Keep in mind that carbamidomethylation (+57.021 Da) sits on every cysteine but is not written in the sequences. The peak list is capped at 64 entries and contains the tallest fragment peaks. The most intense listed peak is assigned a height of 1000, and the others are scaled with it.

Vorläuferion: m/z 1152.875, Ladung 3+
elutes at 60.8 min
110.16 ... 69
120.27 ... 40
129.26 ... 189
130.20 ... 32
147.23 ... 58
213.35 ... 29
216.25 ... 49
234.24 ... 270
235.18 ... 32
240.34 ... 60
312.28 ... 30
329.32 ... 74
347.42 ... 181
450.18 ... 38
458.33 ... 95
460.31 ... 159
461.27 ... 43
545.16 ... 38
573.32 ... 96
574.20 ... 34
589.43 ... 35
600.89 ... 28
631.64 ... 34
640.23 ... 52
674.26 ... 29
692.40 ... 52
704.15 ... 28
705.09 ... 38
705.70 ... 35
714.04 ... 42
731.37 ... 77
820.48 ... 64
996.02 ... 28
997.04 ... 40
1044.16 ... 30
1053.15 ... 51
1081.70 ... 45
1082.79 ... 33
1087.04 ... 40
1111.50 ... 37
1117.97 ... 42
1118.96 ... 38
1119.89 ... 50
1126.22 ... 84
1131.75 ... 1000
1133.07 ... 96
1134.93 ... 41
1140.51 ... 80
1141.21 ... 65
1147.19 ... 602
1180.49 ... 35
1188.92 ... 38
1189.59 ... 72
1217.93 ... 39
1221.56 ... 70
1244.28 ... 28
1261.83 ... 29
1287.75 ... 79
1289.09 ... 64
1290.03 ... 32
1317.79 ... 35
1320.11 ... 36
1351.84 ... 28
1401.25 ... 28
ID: KEAESCDCLQGFQLTHSLGGGTGSGM(+15.99)GTLLISK isolated at M+1
Match confidence: 0.35
Not ruled out: KEAESCDCLQ(+0.98)GFQLTHSLGGGTGSGM(+15.99)GTLLISK (confidence 0.30); KEAESCDCLQGFQ(+0.98)LTHSLGGGTGSGM(+15.99)GTLLISK (confidence 0.20); other (confidence 0.15)
Matched peaks for the first candidate:
234.24,y2
129.26,y1-H2O
347.42,y3
460.31,y4
573.32,y5
458.33,b4
1221.56,b10
110.16,immonium H
820.48,b7
147.23,y1
1053.15,b18 2+
216.25,y2-H2O
1081.70,b19 2+
461.27,y4 isotope
120.27,immonium F
1217.93,b23 2+
574.20,y5 isotope
312.28,b3-NH3
1351.84,y15

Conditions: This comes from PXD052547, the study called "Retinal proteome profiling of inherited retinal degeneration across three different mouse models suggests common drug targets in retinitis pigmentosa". Source species: Mus musculus. The enzyme used for digestion was trypsin. MS2 spectra: HCD, acquired on Orbitrap Fusion Lumos. The fragment scans are low resolution (about ±0.5 m/z).